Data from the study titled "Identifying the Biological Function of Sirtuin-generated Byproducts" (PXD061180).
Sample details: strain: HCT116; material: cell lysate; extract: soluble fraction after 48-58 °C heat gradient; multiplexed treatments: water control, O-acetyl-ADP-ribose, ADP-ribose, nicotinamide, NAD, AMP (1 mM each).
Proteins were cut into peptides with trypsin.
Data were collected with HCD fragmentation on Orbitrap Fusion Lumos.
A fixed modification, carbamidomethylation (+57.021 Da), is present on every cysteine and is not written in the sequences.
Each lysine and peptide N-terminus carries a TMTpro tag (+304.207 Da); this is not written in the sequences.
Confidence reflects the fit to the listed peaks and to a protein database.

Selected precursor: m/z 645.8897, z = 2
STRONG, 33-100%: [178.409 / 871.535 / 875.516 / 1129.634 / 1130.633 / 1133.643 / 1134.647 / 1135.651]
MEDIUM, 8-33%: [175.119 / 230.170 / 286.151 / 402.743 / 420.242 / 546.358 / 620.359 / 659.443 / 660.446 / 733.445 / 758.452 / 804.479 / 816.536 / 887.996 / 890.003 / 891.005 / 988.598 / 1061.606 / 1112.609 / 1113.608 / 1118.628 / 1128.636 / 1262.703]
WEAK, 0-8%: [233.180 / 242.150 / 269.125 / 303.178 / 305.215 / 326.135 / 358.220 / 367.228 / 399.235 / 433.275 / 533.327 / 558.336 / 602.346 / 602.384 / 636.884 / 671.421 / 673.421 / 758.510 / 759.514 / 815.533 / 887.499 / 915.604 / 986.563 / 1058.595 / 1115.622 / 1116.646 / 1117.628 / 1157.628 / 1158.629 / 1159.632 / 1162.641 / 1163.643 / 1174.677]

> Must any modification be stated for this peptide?
No modification to report.

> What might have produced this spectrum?
- DISLAALQR | near certain

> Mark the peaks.
175.119 (y1) | 286.151 (y2-NH3) | 303.178 (y2) | 305.215 (intact tag) | 399.235 (y3-NH3) | 420.242 (b1) | 533.327 (b2) | 558.336 (y5) | 602.346 (b3-H2O) | 620.359 (b3) | 636.884 (precursor-H2O²⁺) | 671.421 (y6) | 733.445 (b4) | 758.452 (y7) | 804.479 (b5) | 871.535 (y8) | 875.516 (b6) | 988.598 (b7)

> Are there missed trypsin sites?
None present.